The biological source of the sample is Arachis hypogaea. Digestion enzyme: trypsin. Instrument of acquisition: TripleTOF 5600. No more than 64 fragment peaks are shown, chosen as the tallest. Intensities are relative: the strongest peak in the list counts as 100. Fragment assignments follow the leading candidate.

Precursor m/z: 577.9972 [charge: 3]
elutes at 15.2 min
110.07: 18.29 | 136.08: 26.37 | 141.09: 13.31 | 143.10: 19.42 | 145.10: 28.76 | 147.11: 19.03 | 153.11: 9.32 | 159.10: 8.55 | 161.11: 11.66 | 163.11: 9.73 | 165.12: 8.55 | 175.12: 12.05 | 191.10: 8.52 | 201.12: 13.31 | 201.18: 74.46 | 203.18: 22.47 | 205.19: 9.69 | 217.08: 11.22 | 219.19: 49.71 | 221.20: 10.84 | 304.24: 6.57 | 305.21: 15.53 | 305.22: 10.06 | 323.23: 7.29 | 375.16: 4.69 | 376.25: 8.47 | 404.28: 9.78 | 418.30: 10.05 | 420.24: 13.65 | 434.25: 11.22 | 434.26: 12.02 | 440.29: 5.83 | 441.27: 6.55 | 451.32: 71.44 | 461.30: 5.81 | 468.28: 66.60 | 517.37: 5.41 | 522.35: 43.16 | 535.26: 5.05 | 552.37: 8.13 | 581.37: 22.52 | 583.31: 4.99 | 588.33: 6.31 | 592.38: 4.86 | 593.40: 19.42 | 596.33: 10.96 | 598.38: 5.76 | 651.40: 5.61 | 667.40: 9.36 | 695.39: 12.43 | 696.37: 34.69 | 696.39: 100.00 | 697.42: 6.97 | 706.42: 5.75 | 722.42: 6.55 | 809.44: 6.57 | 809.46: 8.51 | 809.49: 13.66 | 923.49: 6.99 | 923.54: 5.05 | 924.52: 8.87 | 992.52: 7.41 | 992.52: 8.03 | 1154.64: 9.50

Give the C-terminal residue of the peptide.
Lysine, K.

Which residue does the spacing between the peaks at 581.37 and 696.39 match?
With a residue mass of 115.03, aspartate (D) matches the gap of 115.02.

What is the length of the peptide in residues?
It contains 10 residues.

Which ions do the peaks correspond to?
136.08  imm(Y)
305.21  intact tag
440.29  a1
451.32  y1
468.28  b1
522.35  y2
581.37  b2
593.40  y3
696.39  b3
722.42  y4
809.46  b4
923.49  y6
992.52  b6-18

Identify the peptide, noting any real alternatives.
[+304.2054]-YIDINSEAAK[+304.2054]
Reliability: 99%
Close rivals: nothing close